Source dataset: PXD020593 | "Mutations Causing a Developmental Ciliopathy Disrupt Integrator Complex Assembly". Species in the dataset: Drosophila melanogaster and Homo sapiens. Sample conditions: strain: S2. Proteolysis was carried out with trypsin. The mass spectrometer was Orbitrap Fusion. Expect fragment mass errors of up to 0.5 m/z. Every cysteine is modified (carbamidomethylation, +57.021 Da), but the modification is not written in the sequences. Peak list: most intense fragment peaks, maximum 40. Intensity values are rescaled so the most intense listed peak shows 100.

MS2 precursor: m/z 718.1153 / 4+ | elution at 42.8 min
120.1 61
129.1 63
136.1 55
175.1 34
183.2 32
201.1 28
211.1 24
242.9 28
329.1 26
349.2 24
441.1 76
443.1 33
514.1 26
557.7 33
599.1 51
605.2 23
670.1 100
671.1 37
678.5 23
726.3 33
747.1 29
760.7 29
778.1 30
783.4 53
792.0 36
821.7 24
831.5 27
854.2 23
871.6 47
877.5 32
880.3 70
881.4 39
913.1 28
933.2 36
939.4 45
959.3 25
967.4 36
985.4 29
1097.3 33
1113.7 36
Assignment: GGSDLAQELILSLQNAYESPLAFNYR (90%)
Share of listed intensity explained: 39% | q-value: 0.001 | Source protein: Ribosomal RNA-processing protein 42 (Rrp42, Q29QQ9) | Protein positions: 97-122 | Organism: Drosophila melanogaster | Observed mass: 2868.432 Da
What each peak is:
  120.1 imm(F)
  136.1 imm(Y)
  175.1 y1
  599.1 y4
  670.1 y5
  671.1 y5 isotope
  783.4 y6
  854.2 b9-NH3
  880.3 y7
  881.4 y7 isotope
  967.4 y8
  1097.3 b11